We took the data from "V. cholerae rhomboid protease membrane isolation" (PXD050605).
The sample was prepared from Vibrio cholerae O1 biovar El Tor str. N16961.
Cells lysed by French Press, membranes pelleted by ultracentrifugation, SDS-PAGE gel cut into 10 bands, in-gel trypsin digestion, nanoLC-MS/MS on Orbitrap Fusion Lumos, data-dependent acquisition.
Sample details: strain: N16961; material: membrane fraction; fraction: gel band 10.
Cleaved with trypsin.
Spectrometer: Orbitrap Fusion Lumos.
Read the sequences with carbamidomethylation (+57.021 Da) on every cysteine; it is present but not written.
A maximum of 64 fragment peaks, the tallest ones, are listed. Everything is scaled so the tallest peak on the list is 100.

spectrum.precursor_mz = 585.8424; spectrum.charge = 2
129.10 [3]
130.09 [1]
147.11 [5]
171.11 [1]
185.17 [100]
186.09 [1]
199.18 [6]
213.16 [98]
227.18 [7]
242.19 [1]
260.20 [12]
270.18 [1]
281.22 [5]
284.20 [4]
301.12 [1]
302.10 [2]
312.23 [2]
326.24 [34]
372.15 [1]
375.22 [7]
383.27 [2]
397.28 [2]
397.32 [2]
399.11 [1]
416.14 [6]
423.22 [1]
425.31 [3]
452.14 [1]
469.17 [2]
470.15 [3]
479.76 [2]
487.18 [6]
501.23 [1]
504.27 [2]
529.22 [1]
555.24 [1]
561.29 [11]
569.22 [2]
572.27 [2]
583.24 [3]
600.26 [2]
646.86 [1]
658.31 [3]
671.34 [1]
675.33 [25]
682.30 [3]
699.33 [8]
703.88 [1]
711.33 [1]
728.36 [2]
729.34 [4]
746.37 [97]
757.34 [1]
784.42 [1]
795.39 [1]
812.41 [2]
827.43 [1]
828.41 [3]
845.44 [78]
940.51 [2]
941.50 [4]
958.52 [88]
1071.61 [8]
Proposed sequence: VLLVANGEDIK
Assignment confidence: 0.99
Molecular formula: C52H91N13O17 | Calculated mass: 1169.6656 Da | Precursor mass error: +4.0 ppm | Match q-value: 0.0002 | Protein's organism: Vibrio cholerae | Observed mass: 1169.670 Da
What each peak is: y1-H2O = 129.10; y1-NH3 = 130.09; y1 = 147.11; int(VA) = 171.11; a2 = 185.17; int(AN) = 186.09; int(LL-CO) = 199.18; b2 = 213.16; int(LL) = 227.18; y2-H2O = 242.19; y2 = 260.20; int(LVA) = 284.20; int(NGE) = 301.12; int(GED) = 302.10; b3 = 326.24; int(ANGE) = 372.15; y3 = 375.22; int(LLVA) = 397.28; a4 = 397.32; int(NGED) = 416.14; y8²⁺ = 423.22; b4 = 425.31; y9²⁺ = 479.76; y4 = 504.27; y5 = 561.29; y6-NH3 = 658.31; y6 = 675.33; y7-H2O = 728.36; y7-NH3 = 729.34; y7 = 746.37; y8-H2O = 827.43; y8-NH3 = 828.41; y8 = 845.44; y9-H2O = 940.51; y9-NH3 = 941.50; y9 = 958.52; y10 = 1071.61